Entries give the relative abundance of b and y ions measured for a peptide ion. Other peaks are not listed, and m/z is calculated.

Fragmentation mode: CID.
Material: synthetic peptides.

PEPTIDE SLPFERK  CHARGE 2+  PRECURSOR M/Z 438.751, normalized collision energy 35
147.113   1 = y1
201.123   5 = b2
290.166   1 = y4++
298.176   1 = b3
303.214   4 = y2
338.692   100 = y5++
365.698   1 = b6++
395.235   1 = y6++
432.257   1 = y3
445.245   1 = b4
574.287   1 = b5
579.325   2 = y4
676.378   26 = y5
730.388   1 = b6
789.462   1 = y6

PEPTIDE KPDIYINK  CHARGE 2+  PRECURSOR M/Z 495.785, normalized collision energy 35
147.113   4 = y1
226.155   37 = b2
261.156   13 = y2
269.155   1 = y4++
309.168   1 = b5++
341.182   11 = b3
365.710   1 = b6++
374.240   6 = y3
383.211   1 = y6++
422.732   1 = b7++
431.737   25 = y7++
454.266   10 = b4
537.303   11 = y4
617.329   9 = b5
650.387   26 = y5
730.413   33 = b6
765.414   44 = y6
844.456   22 = b7
862.467   100 = y7

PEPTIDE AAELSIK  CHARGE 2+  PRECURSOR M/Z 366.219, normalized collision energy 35
143.081   33 = b2
147.113   3 = y1
260.197   2 = y2
272.124   8 = b3
295.181   2 = y5++
330.700   3 = y6++
347.229   9 = y3
385.208   3 = b4
460.313   19 = y4
472.240   1 = b5
585.324   1 = b6
589.356   100 = y5
660.393   9 = y6

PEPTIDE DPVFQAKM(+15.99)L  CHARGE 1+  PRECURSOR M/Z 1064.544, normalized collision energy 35
312.155   1 = b3
407.232   3 = y3
459.224   2 = b4
478.269   5 = y4
587.282   9 = b5
606.328   5 = y5
658.320   32 = b6
753.396   17 = y6
786.414   18 = b7
852.465   5 = y7
933.450   33 = b8
949.518   100 = y8

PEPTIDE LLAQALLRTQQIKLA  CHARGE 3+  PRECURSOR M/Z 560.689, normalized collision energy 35
166.121   1 = y3++
203.139   5 = y2
227.175   2 = b2
298.213   10 = b3
331.234   9 = y3
401.245   3 = y7++
426.271   6 = b4
440.292   20 = b8++
444.318   10 = y4
479.296   45 = y8++
497.308   9 = b5
535.838   23 = y9++
572.377   8 = y5
592.380   20 = y10++
610.392   11 = b6
618.875   23 = b11++
627.898   2 = y11++
675.417   41 = b12++
691.928   43 = y12++
700.435   4 = y6
723.476   17 = b7
727.446   4 = y13++
739.464   88 = b13++
796.006   100 = b14++
801.483   13 = y7
879.577   6 = b8
957.584   1 = y8
980.625   1 = b9
1108.684   1 = b10
1236.742   1 = b11
1349.826   2 = b12

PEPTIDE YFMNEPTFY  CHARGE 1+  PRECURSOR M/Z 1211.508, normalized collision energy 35
430.197   2 = y3
442.180   2 = b3
527.250   100 = y4
556.222   3 = b4
656.293   10 = y5
685.265   41 = b5
770.336   9 = y6
782.318   3 = b6
883.365   13 = b7
901.376   13 = y7
1030.434   84 = b8
1048.444   3 = y8

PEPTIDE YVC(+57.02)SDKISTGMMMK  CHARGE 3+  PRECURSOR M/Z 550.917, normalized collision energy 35
205.101   1 = y3++
263.139   9 = b2
270.621   1 = y4++
278.153   1 = y2
299.132   1 = y5++
349.655   1 = y6++
377.165   1 = b6++
393.171   1 = y7++
409.194   1 = y3
423.170   3 = b3
433.707   1 = b7++
449.713   3 = y8++
477.223   2 = b8++
510.202   1 = b4
513.761   1 = y9++
556.258   1 = b10++
571.274   2 = y10++
597.256   5 = y5
614.790   12 = y11++
621.778   1 = b11++
625.229   1 = b5
687.299   4 = b12++
694.806   100 = y12++
698.303   5 = y6
744.340   7 = y13++
752.819   1 = b13++
753.324   3 = b6
785.335   7 = y7
866.408   2 = b7
898.419   1 = y8
953.440   1 = b8
1026.514   1 = y9
1111.509   1 = b10
1228.573   1 = y11
1242.549   1 = b11

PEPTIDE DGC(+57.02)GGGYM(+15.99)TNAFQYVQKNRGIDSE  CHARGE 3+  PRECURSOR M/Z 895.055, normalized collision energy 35
333.086   5 = b3
350.119   1 = y3
390.108   2 = b4
447.129   2 = b5
459.736   1 = y8++
463.203   1 = y4
504.151   2 = b6
520.225   1 = y5
523.765   1 = y9++
573.299   1 = y10++
654.831   6 = y11++
667.214   3 = b7
676.326   1 = y6
718.860   4 = y12++
790.369   4 = y7
792.394   8 = y13++
814.249   4 = b8
827.913   6 = y14++
884.934   6 = y15++
915.297   1 = b9
918.464   2 = y8
935.458   22 = y16++
947.398   1 = b17++
1004.420   1 = b18++
1008.976   39 = y17++
1029.340   2 = b10
1046.522   2 = y9
1082.470   3 = b19++
1090.507   23 = y18++
1100.377   1 = b11
1110.981   3 = b20++
1119.018   38 = y19++
1145.591   4 = y10
1147.529   47 = y20++
1167.523   7 = b21++
1176.040   100 = y21++
1225.037   4 = b22++
1247.446   1 = b12
1256.055   1 = y22++
1268.553   1 = b23++
1308.654   1 = y11
1375.504   1 = b13
1436.713   1 = y12
1538.568   1 = b14
1637.636   1 = b15
1654.818   1 = y14
1765.694   1 = b16
1768.861   1 = y15
1893.789   1 = b17

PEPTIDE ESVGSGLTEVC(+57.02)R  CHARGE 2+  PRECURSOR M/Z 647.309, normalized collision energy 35
217.082   1 = b2
316.150   2 = b3
335.150   37 = y2
373.172   2 = b4
389.200   1 = y6++
434.218   39 = y3
460.204   5 = b5
461.227   3 = y8++
489.737   24 = y9++
517.225   3 = b6
539.271   58 = y10++
563.261   44 = y4
582.788   4 = y11++
630.309   16 = b7
664.308   100 = y5
731.357   6 = b8
777.392   21 = y6
834.414   65 = y7
860.400   7 = b9
921.446   27 = y8
959.468   9 = b10
978.467   52 = y9
1077.536   4 = y10
1119.499   5 = b11
1164.568   1 = y11

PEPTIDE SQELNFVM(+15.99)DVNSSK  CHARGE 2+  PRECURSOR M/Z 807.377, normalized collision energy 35
234.145   2 = y2
321.177   12 = y3
345.140   20 = b3
435.220   39 = y4
448.213   1 = y8++
458.225   18 = b4
534.288   10 = y5
572.267   14 = b5
578.769   2 = y10++
635.311   3 = y11++
649.315   39 = y6
699.832   17 = y12++
719.336   27 = b6
763.861   3 = y13++
796.351   67 = y7
818.404   7 = b7
895.419   92 = y8
965.440   13 = b8
1042.487   68 = y9
1080.467   10 = b9
1156.530   100 = y10
1179.535   31 = b10
1269.614   38 = y11
1293.578   16 = b11
1380.610   10 = b12
1398.657   31 = y12
1467.642   5 = b13

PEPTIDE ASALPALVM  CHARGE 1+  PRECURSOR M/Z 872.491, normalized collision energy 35
249.127   1 = y2
343.198   1 = b4
362.211   1 = y3
433.248   1 = y4
440.250   2 = b5
511.287   11 = b6
530.301   52 = y5
624.372   40 = b7
643.385   6 = y6
714.422   2 = y7
723.440   100 = b8
801.454   1 = y8

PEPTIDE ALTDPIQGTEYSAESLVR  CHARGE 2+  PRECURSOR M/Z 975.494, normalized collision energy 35
274.187   1 = y2
286.176   1 = b3
387.271   3 = y3
401.203   5 = b4
474.303   15 = y4
498.256   3 = b5
527.264   1 = y9++
603.346   11 = y5
606.299   1 = y11++
611.340   18 = b6
670.328   2 = y12++
674.383   15 = y6
739.398   30 = b7
761.415   32 = y7
775.396   100 = y14++
796.420   9 = b8
832.910   22 = y15++
883.434   16 = y16++
897.468   9 = b9
924.479   31 = y8
939.976   1 = y17++
1026.510   10 = b10
1053.521   18 = y9
1154.569   14 = y10
1189.573   10 = b11
1211.590   80 = y11
1276.606   5 = b12
1339.649   33 = y12
1347.643   4 = b13
1452.733   3 = y13
1476.685   7 = b14
1549.786   27 = y14
1563.717   2 = b15
1664.813   4 = y15
1676.801   2 = b16
1765.860   1 = y16
1775.870   4 = b17